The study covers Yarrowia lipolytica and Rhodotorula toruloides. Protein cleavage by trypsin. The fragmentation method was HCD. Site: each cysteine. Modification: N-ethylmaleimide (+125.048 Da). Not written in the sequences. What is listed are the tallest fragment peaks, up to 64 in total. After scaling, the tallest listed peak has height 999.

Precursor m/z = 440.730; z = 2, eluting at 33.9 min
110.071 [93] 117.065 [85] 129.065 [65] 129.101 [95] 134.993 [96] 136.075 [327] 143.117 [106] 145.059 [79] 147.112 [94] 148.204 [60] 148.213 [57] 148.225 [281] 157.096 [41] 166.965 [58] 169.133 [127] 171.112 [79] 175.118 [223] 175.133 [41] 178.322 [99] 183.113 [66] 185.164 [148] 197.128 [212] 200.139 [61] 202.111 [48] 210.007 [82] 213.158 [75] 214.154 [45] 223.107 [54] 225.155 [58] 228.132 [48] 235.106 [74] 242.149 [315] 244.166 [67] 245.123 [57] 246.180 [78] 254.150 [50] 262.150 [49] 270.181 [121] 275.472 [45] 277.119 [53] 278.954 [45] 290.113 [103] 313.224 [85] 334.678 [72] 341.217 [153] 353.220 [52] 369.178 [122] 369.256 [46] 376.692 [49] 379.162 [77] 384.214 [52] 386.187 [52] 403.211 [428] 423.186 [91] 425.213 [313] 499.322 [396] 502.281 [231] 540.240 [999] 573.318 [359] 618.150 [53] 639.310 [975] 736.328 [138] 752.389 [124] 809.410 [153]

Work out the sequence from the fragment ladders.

With m/z 440.730 and charge 2+, the precursor has a neutral mass of 879.445 Da.

Here is the y series, read from the C-terminus and starting from water plus a proton (19.018):
y1 175.118: +156.100 = R
y2 262.150: +87.032 = S
y3 425.213: +163.063 = Y
y4 540.240: +115.027 = D
y5 639.310: +99.070 = V
y6 752.389: +113.079 = L/I
y7 809.410: +57.021 = G
MH+ minus the last y ion: 71.04 = A

b ladder from the N-terminus, baseline proton = 1.007:
b? 129.065: +128.058 = a gap that fits Q, or A + G (order open)
b? 242.149: +113.084 = L/I
b? 341.217: +99.068 = V

Match = AGLVDYSR, mass (calc.) = 879.445 Da. These steps cannot tell L from I.

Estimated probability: 0.99
Annotated peaks:
| m/z | ion |
|---|---|
| 540.240 | y4 |
| 639.310 | y5 |
| 136.075 | imm Y |
| 242.149 | b3 |
| 425.213 | y3 |
| 175.118 | y1 |
| 809.410 | y7 |
| 341.217 | b4 |
| 185.164 | internal LV-CO |
| 752.389 | y6 |
| 270.181 | internal GLV |
| 143.117 | internal GL-CO |
| 313.224 | a4 |
| 171.112 | internal GL |
| 213.158 | internal LV |
| 129.065 | b2 |
| 245.123 | y2-NH3 |
| 262.150 | y2 |
| 214.154 | a3 |
Probably co-isolated: GSYAVPMR/2 at m/z 440.72, with b2 145.059, b4 379.162, y3 403.211, y4 502.281, y5 573.318